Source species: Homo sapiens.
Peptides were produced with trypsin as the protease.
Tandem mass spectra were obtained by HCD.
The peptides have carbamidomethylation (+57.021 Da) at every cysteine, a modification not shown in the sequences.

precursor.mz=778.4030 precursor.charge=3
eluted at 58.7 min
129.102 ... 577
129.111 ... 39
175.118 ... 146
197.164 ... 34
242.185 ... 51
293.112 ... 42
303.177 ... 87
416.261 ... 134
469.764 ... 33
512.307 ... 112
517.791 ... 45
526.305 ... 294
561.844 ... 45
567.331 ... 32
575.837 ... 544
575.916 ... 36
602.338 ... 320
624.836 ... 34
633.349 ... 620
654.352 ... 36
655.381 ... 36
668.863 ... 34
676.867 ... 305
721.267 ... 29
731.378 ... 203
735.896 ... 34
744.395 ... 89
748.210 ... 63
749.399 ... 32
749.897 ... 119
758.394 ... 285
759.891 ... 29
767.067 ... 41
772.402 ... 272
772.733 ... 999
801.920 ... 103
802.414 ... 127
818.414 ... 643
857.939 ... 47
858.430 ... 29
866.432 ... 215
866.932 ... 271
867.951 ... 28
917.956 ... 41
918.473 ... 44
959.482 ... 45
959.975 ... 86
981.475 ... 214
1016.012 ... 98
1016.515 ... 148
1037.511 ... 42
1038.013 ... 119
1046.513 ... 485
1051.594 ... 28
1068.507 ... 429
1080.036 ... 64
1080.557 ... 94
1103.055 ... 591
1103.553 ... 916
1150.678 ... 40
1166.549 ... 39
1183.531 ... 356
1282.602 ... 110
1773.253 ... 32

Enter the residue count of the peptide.
Peptide length = 18 residues.

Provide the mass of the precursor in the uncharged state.
Multiplying (m/z − 1.00728) by 3 gives a neutral mass of 2332.187 Da.

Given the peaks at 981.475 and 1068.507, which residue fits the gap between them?
A residue mass of 87.032, that of serine (S), matches the observed gap of 87.032.

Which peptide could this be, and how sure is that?
KLQERPWLVDSYSEWLQR
Assignment confidence: 99%

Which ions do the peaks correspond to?
mz,ion
175.118,y1
242.185,b2
303.177,y2
416.261,y3
469.764,b7++
517.791,b8-NH3++
526.305,b8++
567.331,b9-NH3++
575.837,b9++
602.338,y4
624.836,b10-NH3++
633.349,b10++
655.381,b5
676.867,b11++
731.378,y5
749.399,b12-H2O++
749.897,b12-NH3++
758.394,b12++
772.402,precursor-H2O+++
772.733,precursor-NH3+++
801.920,b13++
818.414,y6
866.432,b14++
866.932,b14++ iso1
917.956,y14++
959.482,b15++
981.475,y7
1016.012,b16++
1016.515,b16++ iso1
1037.511,y16-H2O++
1038.013,y16-NH3++
1046.513,y16++
1051.594,b8
1068.507,y8
1080.036,b17++
1103.055,y17++
1103.553,y17++ iso1
1150.678,b9
1183.531,y9
1282.602,y10

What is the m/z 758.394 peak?
The ion at m/z 758.394 is b12++, corresponding to the first 12 residues (KLQERPWLVDSY), charge 2+.

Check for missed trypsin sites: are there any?
Count: 1. Location: after K1.

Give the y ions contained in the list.
y1, y2, y3, y4, y5, y6, y7, y8, y9, y10, y14, y16 and y17.